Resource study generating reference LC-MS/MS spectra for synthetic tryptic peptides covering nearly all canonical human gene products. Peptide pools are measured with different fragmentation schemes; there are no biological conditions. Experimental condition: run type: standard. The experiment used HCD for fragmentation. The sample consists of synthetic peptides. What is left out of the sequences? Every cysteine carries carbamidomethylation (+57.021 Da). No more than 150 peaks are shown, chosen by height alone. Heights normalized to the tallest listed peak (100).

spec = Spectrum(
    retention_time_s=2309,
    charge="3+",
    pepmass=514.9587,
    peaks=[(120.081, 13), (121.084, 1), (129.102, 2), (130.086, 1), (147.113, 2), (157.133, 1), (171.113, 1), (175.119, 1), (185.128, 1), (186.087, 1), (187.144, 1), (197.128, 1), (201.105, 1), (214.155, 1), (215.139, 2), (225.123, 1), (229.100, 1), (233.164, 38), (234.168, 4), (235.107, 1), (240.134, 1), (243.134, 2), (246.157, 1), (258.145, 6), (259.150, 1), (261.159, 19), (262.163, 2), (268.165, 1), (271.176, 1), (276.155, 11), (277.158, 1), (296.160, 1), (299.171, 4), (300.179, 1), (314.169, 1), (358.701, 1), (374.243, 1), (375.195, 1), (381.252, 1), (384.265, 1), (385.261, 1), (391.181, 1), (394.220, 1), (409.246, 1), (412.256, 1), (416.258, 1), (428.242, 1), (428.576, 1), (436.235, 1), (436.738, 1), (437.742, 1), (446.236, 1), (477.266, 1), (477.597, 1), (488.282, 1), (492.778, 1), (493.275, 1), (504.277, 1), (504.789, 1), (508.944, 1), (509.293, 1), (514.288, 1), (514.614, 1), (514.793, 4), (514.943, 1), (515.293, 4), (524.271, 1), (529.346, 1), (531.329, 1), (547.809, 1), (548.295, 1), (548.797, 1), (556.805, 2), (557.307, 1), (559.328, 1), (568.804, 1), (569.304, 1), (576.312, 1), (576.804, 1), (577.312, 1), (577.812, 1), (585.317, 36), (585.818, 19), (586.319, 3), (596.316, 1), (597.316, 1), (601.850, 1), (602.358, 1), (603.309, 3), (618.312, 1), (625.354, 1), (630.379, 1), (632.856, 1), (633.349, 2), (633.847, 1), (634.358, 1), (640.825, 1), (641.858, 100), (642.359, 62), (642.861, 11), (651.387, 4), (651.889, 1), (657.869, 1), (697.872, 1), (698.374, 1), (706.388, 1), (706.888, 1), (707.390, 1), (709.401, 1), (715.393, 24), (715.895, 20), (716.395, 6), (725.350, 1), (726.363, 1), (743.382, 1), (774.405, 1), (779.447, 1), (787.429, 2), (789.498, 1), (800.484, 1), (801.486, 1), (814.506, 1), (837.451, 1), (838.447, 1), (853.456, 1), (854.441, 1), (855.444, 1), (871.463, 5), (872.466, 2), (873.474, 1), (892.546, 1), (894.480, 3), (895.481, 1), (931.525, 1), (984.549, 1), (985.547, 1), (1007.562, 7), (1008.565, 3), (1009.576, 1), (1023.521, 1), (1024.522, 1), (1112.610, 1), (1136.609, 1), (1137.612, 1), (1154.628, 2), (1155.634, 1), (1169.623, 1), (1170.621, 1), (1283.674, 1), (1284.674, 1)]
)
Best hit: LFIGQIPRNLDEK, very high
Modified residues: none | Error: -1.5 ppm | Bonds covered: 11 of 12 | Measured neutral mass: 1541.854 Da
Annotated peaks:
| m/z | ion |
|---|---|
| 120.081 | Imm-F |
| 121.084 | Imm-F iso1 |
| 129.102 | y1-H2O+ |
| 130.086 | y1-NH3+ |
| 147.113 | y1+ |
| 171.113 | IG internal |
| 186.087 | GQ internal |
| 233.164 | a2+ |
| 234.168 | a2+ iso1 |
| 258.145 | y2-H2O+ |
| 259.150 | y2-H2O+ iso1 |
| 261.159 | b2+ |
| 262.163 | b2+ iso1 |
| 276.155 | y2+ |
| 277.158 | y2+ iso1 |
| 299.171 | IGQ internal |
| 374.243 | b3+ |
| 391.181 | y3+ |
| 412.256 | IGQI internal |
| 428.242 | y11+++ |
| 428.576 | y11+++ iso1 |
| 436.235 | y7++ |
| 436.738 | y7++ iso1 |
| 446.236 | FIGQ internal |
| 477.266 | y12+++ |
| 477.597 | y12+++ iso1 |
| 492.778 | y8++ |
| 493.275 | y8++ iso1 |
| 531.329 | a5+ |
| 548.295 | y9-NH3++ |
| 548.797 | y9-NH3++ iso1 |
| 556.805 | y9++ |
| 557.307 | y9++ iso1 |
| 559.328 | b5+ |
| 576.312 | y10-H2O++ |
| 576.804 | y10-NH3++ |
| 585.317 | y10++ |
| 585.818 | y10++ iso1 |
| 586.319 | y10++ iso2 |
| 596.316 | PRNLD internal |
| 597.316 | PRNLD internal iso1 |
| 618.312 | y5+ |
| 625.354 | b11-H2O++ |
| 632.856 | y11-H2O++ |
| 633.349 | y11-NH3++ |
| 633.847 | y11-NH3++ iso1 |
| 641.858 | y11++ |
| 642.359 | y11++ iso1 |
| 642.861 | y11++ iso2 |
| 706.388 | y12-H2O++ |
| 715.393 | y12++ |
| 715.895 | y12++ iso1 |
| 716.395 | y12++ iso2 |
| 774.405 | y6+ |
| 853.456 | y7-H2O+ |
| 854.441 | y7-NH3+ |
| 855.444 | y7-NH3+ iso1 |
| 871.463 | y7+ |
| 872.466 | y7+ iso1 |
| 873.474 | y7+ iso2 |
| 984.549 | y8+ |
| 985.547 | y8+ iso1 |
| 1112.610 | y9+ |
| 1169.623 | y10+ |
| 1170.621 | y10+ iso1 |